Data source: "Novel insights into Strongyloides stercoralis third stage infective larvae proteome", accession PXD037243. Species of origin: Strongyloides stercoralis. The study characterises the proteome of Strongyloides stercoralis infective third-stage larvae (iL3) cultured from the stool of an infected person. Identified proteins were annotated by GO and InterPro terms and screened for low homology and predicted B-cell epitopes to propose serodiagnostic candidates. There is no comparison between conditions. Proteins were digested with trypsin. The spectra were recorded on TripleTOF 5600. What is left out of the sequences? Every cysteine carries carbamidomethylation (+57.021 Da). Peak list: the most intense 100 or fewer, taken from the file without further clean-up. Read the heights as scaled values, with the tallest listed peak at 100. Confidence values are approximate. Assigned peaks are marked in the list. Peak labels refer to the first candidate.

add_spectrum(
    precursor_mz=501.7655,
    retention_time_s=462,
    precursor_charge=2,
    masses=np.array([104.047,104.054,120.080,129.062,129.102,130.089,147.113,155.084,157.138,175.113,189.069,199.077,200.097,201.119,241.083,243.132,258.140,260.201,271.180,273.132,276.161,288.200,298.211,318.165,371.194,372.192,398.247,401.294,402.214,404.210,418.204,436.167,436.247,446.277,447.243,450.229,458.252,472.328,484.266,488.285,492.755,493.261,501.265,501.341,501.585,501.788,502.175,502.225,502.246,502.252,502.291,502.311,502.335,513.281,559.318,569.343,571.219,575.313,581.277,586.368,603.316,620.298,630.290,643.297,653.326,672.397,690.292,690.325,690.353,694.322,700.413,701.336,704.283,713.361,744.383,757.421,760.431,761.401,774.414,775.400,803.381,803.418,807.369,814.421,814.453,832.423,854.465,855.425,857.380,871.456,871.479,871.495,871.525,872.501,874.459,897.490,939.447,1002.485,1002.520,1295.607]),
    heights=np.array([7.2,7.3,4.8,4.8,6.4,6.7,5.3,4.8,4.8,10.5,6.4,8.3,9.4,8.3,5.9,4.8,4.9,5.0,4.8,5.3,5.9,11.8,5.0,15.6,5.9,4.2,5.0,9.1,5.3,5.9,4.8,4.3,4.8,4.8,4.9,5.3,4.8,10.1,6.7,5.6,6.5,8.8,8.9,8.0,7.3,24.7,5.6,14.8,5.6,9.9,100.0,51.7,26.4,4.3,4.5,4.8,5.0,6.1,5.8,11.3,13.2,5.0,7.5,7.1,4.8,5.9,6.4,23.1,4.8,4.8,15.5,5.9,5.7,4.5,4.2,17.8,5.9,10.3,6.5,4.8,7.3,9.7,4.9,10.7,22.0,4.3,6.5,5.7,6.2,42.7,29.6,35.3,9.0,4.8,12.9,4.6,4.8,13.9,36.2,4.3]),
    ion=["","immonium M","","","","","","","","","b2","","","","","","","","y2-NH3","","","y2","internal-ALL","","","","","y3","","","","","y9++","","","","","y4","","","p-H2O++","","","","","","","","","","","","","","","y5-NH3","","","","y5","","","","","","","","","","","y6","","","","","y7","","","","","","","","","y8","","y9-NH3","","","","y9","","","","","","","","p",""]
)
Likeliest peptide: MGGGNNALLR [confident]
PTMs: none; Chemical formula: C40H71N15O13S; Theoretical neutral mass: 1001.5076 Da; Explained intensity: 21%; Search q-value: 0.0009; Observed mass: 1001.516 Da